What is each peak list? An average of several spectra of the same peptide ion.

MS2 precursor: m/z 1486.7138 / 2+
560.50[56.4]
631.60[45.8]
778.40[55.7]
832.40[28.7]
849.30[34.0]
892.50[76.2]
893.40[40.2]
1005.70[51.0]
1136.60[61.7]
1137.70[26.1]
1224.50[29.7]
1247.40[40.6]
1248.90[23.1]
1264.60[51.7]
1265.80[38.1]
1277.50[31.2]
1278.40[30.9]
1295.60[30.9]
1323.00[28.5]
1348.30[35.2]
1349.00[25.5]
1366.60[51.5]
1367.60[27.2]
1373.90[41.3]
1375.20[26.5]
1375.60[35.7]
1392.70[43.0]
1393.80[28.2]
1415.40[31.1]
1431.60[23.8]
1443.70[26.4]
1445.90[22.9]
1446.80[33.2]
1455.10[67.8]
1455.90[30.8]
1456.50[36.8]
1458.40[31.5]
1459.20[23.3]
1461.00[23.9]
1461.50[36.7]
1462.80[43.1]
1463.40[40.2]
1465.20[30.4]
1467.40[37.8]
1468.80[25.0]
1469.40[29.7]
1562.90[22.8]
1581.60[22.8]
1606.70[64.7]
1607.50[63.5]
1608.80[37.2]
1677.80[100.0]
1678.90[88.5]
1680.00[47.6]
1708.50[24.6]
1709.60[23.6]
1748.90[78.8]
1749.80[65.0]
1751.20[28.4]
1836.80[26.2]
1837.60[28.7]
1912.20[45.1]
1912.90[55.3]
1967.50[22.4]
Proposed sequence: LLTMEM(+15.99)NPDYAAITQQMLNFAGLQDK [50%]; alternatively LLTM(+15.99)EMNPDYAAITQQMLNFAGLQDK [45%]
The peaks do not settle the modification site.
What each peak is for the first candidate:
778.40  y7
832.40  b7-NH3
849.30  b7
892.50  y8
893.40  y8 13C
1136.60  y10
1137.70  y10 13C
1224.50  b10
1264.60  y11
1277.50  b11-H2O
1278.40  b11-H2O 13C
1295.60  b11
1323.00  y23++
1366.60  b12
1367.60  b12 13C
1373.90  y24++
1392.70  y12
1393.80  y12 13C
1606.70  y14
1607.50  y14 13C
1677.80  y15
1678.90  y15 13C
1748.90  y16
1749.80  y16 13C
1836.80  b16

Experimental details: Sample source (organism): Rattus norvegicus. The fragmentation method was CID. Fragment tolerance: 0.5 m/z.